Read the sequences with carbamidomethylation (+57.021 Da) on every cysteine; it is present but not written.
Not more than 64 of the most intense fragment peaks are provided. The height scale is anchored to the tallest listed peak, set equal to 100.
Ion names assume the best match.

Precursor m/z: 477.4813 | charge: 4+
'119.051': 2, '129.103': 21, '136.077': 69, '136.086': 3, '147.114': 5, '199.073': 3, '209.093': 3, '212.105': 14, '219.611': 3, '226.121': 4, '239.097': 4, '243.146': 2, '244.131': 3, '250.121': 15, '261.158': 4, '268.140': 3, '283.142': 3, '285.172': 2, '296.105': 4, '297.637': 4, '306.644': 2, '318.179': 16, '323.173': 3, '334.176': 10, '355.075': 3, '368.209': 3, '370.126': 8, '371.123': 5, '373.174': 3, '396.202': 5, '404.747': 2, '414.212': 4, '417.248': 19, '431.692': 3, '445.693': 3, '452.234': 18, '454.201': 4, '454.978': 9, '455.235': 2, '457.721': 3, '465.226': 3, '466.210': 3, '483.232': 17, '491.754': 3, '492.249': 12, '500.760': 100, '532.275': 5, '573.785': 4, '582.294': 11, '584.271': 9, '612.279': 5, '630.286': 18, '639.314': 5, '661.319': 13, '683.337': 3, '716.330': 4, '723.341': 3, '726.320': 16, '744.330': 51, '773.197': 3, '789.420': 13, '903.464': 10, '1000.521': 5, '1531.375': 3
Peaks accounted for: 500.760 is y9²⁺, 136.077 is Imm-Y, 744.330 is b6, 129.103 is y1-H2O, 417.248 is y4, 630.286 is b5, 452.234 is y8²⁺, 483.232 is b4-H2O, 318.179 is y3, 726.320 is b6-H2O, 212.105 is internal PN, 661.319 is y6, 789.420 is y7, 492.249 is y9-NH3²⁺, 582.294 is y10²⁺, 903.464 is y8, 334.176 is y9³⁺, 584.271 is internal PNKED, 1000.521 is y9, 396.202 is b3-H2O, 147.114 is y1, 612.279 is b5-H2O, 639.314 is y11²⁺, 532.275 is y5, 414.212 is b3, 261.158 is y2, 454.201 is b7²⁺, 573.785 is y10-NH3²⁺, 373.174 is internal KED, 491.754 is y9-H2O²⁺, 683.337 is internal PNKEDV, 244.131 is y2-NH3, 268.140 is b2-H2O, 445.693 is b7-NH3²⁺, 243.146 is y2-H2O, 306.644 is b5-H2O²⁺
Best candidate: ERQSENYPNKEDVGNK [very high, 99%]
Chemical formula: C78H123N25O31
Monoisotopic mass: 1905.8817 Da
Intensity explained: 82%
Species: Homo sapiens
Observed mass: 1905.896 Da
Stretches of unproven order: E1-Q3, S4-E5

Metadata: Taxon: Homo sapiens. How were the ions fragmented? By HCD.